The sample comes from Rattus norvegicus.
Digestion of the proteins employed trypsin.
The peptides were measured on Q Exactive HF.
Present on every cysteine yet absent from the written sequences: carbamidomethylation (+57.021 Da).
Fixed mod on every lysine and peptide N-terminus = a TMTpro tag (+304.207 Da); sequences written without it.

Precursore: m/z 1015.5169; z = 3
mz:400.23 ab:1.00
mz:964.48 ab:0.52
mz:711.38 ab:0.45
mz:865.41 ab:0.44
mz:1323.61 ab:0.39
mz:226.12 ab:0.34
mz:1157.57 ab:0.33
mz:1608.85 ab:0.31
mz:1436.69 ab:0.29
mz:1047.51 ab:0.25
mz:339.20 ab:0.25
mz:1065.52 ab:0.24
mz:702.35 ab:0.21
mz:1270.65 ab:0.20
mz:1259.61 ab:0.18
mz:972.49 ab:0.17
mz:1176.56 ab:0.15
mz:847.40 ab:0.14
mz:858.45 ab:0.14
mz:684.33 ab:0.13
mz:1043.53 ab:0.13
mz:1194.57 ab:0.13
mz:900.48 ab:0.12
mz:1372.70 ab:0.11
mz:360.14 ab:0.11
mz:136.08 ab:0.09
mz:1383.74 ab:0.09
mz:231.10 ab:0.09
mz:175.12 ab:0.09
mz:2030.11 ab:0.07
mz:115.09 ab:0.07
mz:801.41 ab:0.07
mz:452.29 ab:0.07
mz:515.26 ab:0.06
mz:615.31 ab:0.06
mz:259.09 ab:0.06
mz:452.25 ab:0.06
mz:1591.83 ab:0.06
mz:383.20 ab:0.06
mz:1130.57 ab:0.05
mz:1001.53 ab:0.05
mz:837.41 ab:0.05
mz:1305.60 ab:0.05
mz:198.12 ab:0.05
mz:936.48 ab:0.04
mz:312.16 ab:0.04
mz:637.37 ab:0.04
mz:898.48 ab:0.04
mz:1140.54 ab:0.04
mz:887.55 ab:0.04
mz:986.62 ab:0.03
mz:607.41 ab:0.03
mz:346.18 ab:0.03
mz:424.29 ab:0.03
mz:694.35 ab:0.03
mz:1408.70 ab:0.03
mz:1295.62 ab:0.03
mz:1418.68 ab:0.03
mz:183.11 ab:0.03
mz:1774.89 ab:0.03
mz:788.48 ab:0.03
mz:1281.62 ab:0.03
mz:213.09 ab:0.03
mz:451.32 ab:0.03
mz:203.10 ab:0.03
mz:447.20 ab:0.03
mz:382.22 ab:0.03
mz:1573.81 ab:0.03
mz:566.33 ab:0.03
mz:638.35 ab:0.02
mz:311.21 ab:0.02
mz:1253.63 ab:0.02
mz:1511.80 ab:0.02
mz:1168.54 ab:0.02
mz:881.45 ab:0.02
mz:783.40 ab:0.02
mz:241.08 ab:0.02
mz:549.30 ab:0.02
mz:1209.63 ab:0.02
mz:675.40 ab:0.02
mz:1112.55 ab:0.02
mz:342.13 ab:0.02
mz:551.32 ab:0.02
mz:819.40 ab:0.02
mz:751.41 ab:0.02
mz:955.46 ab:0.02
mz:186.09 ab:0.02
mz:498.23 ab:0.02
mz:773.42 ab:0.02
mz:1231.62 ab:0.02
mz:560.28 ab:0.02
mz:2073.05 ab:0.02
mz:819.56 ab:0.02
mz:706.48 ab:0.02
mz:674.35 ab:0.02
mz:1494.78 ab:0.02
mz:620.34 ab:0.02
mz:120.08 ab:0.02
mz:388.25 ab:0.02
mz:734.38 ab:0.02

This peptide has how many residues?
The peptide has 23 residues.

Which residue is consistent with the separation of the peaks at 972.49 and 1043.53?
Difference 71.04, in line with alanine (A) (residue mass 71.04).

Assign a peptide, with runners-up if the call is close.
M(+15.99)YSYVTEELPQLINANFPVDPQR
Reliability: almost certain

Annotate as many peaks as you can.
120.08  immonium F
136.08  immonium Y
175.12  y1
186.09  internal NA
198.12  internal PQ-CO
203.10  internal TE-CO
213.09  internal DP
226.12  internal PQ
231.10  internal TE
241.08  internal EE-H2O
259.09  internal EE
312.16  internal PVD
339.20  internal LPQ
342.13  internal TEE-H2O
360.14  internal TEE
382.22  y3-H2O
383.20  y3-NH3
400.23  y3
447.20  internal NANF
452.25  b1
452.29  internal LPQL
498.23  y4-NH3
515.26  y4
551.32  b2-CH4SO
566.33  internal PQLIN
615.31  b2
637.37  internal PQLINA
638.35  b3-CH4SO
674.35  a3
684.33  b3-H2O
694.35  y6-NH3
702.35  b3
711.38  y6
801.41  b4-CH4SO
837.41  a4
847.40  b4-H2O
858.45  y7
865.41  b4
900.48  b5-CH4SO
936.48  a5
955.46  y8-NH3
964.48  b5
972.49  y8
1001.53  b6-CH4SO
1043.53  y9
1047.51  b6-H2O
1065.52  b6
1130.57  b7-CH4SO
1140.54  y10-NH3
1157.57  y10
1176.56  b7-H2O
1194.57  b7
1253.63  y11-NH3
1259.61  b8-CH4SO
1270.65  y11
1295.62  a8
1305.60  b8-H2O
1323.61  b8
1372.70  b9-CH4SO
1383.74  y12
1408.70  a9
1418.68  b9-H2O
1436.69  b9
1494.78  y13-NH3
1511.80  y13
1591.83  y14-NH3
1608.85  y14
1774.89  b12
2073.05  b15

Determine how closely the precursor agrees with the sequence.
The theoretical m/z is 1015.5168, which gives an error of +0.1 ppm.

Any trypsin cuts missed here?
None were missed.

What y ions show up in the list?
y1, y3, y4, y6, y7, y8, y9, y10, y11, y12, y13 and y14.

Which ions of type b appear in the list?
b1, b2, b3, b4, b5, b6, b7, b8, b9, b12 and b15.